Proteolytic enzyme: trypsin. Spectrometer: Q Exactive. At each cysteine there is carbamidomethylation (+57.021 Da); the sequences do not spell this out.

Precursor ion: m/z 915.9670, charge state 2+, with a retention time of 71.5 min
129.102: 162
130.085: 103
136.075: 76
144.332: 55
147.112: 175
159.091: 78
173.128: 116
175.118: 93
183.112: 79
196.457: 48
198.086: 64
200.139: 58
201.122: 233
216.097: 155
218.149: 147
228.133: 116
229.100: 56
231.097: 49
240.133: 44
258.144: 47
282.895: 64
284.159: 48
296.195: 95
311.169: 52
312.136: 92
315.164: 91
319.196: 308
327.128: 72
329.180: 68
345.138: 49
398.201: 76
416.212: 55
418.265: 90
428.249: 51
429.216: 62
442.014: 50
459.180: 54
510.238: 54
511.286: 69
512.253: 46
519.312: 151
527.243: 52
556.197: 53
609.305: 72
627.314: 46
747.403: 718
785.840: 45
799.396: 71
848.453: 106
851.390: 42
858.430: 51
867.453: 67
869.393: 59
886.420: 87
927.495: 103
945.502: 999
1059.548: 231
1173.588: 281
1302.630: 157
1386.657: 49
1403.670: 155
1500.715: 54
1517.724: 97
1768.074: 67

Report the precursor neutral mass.
Result 1829.919 Da; calc: (m/z − 1.00728) × 2.

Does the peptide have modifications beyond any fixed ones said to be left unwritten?
None.

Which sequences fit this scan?
LSINTENNPTPMTVTAK
Probability correct: 0.99

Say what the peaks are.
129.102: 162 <y1-H2O+>
130.085: 103 <y1-NH3+>
136.075: 76 <?>
144.332: 55 <?>
147.112: 175 <y1+>
159.091: 78 <?>
173.128: 116 <a2+>
175.118: 93 <?>
183.112: 79 <b2-H2O+>
196.457: 48 <?>
198.086: 64 <internal NT-H2O>
200.139: 58 <y2-H2O+>
201.122: 233 <b2+>
216.097: 155 <internal NT>
218.149: 147 <y2+>
228.133: 116 <internal IN>
229.100: 56 <internal PM>
231.097: 49 <internal TE>
240.133: 44 <?>
258.144: 47 <?>
282.895: 64 <?>
284.159: 48 <?>
296.195: 95 <b3-H2O+>
311.169: 52 <internal INT-H2O>
312.136: 92 <?>
315.164: 91 <internal SIN>
319.196: 308 <y3+>
327.128: 72 <internal NTE-H2O>
329.180: 68 <internal INT>
345.138: 49 <internal NTE>
398.201: 76 <?>
416.212: 55 <y8-NH3++>
418.265: 90 <y4+>
428.249: 51 <b4+>
429.216: 62 <internal PMTV>
442.014: 50 <?>
459.180: 54 <internal NTEN>
510.238: 54 <?>
511.286: 69 <b5-H2O+>
512.253: 46 <?>
519.312: 151 <y5+>
527.243: 52 <?>
556.197: 53 <?>
609.305: 72 <?>
627.314: 46 <internal PTPMTV>
747.403: 718 <y7+>
785.840: 45 <?>
799.396: 71 <?>
848.453: 106 <y8+>
851.390: 42 <?>
858.430: 51 <a8+>
867.453: 67 <?>
869.393: 59 <b8-NH3+>
886.420: 87 <b8+>
927.495: 103 <y9-H2O+>
945.502: 999 <y9+>
1059.548: 231 <y10+>
1173.588: 281 <y11+>
1302.630: 157 <y12+>
1386.657: 49 <y13-NH3+>
1403.670: 155 <y13+>
1500.715: 54 <?>
1517.724: 97 <y14+>
1768.074: 67 <?>

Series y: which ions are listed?
y1, y2, y3, y4, y5, y7, y8, y9, y10, y11, y12, y13 and y14.

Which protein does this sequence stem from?
Complement C3-like (LOC115582832, A0A671XQY0), residues 407 to 423.